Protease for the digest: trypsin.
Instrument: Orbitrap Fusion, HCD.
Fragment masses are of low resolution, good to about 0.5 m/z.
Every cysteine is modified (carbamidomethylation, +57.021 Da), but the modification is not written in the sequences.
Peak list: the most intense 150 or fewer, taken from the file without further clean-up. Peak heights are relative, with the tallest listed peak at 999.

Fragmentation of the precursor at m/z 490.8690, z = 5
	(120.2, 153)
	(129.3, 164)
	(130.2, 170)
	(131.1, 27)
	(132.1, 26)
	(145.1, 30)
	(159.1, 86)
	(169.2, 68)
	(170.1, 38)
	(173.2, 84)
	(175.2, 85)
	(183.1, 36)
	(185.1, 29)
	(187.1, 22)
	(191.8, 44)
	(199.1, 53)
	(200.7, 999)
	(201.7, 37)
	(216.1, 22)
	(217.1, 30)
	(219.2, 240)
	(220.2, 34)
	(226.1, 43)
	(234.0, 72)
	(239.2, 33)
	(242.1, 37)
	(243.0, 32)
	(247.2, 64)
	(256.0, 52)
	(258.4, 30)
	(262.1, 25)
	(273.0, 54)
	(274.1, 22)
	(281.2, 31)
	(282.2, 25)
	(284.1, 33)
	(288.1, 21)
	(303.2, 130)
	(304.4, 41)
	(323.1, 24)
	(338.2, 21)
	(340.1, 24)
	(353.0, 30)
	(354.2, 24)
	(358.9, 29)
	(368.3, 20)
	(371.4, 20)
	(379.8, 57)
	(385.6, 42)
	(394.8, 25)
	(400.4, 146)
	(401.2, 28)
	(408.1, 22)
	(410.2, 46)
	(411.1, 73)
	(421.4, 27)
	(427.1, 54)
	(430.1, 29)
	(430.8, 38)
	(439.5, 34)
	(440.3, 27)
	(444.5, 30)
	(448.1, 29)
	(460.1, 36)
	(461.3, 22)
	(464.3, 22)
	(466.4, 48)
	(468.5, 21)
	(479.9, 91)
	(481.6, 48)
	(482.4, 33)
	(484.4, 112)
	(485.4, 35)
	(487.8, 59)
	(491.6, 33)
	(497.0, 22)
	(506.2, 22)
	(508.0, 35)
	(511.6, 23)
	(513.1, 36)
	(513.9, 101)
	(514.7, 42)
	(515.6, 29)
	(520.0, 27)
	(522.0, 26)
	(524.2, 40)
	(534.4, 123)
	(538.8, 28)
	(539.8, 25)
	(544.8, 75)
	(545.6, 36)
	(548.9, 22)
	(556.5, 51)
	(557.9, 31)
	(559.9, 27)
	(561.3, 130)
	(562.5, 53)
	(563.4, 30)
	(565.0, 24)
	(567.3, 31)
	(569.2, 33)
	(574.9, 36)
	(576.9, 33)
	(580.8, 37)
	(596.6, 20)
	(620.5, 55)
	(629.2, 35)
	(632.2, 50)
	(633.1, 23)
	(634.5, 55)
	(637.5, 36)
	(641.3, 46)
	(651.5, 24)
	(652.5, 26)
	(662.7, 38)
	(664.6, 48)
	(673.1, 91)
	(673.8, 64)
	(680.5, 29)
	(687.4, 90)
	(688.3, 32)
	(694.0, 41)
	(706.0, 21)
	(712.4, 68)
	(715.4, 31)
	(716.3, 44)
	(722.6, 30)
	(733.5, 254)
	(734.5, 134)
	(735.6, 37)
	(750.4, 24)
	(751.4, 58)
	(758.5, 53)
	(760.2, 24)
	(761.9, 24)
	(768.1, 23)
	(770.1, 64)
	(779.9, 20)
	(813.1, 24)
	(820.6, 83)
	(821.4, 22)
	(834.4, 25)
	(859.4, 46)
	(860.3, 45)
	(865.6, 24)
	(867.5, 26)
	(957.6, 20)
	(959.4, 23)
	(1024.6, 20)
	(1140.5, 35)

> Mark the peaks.
* 175.2 = y1
* 303.2 = y2
* 400.4 = y3
* 200.7 = y3++
* 687.4 = y6
* 758.5 = y7
* 479.9 = y9++
* 513.9 = y14+++
* 159.1 = imm(W)
* 688.3 = y6 isotope

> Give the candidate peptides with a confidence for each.
#1 NWQELIKPNKLQVTAGDDPKR [confident]

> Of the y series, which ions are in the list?
y1, y2, y3, y6, y7, y9 and y14.

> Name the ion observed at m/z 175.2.
The ion observed at m/z 175.2 is y1. It represents the last residue (R), charge 1+.

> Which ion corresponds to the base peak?
The peak at m/z 200.7 is y3++: the last 3 residues (PKR), charge 2+.

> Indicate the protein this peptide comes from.
DNA-directed RNA polymerase subunit alpha (rpoA, B7L0S5), residues 6 to 26.